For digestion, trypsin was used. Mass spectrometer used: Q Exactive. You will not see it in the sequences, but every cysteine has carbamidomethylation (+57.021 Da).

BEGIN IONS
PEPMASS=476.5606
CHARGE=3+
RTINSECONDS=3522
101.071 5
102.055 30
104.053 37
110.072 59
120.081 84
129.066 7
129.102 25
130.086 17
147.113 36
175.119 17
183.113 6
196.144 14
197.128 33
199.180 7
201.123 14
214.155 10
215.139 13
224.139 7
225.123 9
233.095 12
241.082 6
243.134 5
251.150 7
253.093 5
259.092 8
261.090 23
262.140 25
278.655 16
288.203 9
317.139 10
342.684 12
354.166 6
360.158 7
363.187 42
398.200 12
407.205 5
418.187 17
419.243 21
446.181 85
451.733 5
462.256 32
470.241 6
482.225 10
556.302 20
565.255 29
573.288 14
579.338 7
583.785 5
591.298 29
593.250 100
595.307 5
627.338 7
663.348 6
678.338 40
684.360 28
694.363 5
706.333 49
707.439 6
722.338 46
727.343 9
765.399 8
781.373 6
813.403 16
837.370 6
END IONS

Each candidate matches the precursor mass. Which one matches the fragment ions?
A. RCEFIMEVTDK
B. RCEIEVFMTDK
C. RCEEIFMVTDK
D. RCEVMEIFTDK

A. The b and y ions that match come to 11 for A, 5 for B, 7 for C and 5 for D.

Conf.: secure
Peaks accounted for: y1 = 147.113, y2 = 262.140, y3 = 363.187, y4 = 462.256, y5 = 591.298, y6 = 722.338, b2 = 317.139, b3 = 446.181, b4 = 593.250, b5 = 706.333, b6 = 837.370, y1-H2O = 129.102, y1-NH3 = 130.086, y5-H2O = 573.288, a3 = 418.187, a4 = 565.255, a5 = 678.338, VT-H2O internal = 183.113, VT internal = 201.123, ME-CO internal = 233.095, ME internal = 261.090, MEV internal = 360.158, imm(E) = 102.055, imm(M) = 104.053, imm(F) = 120.081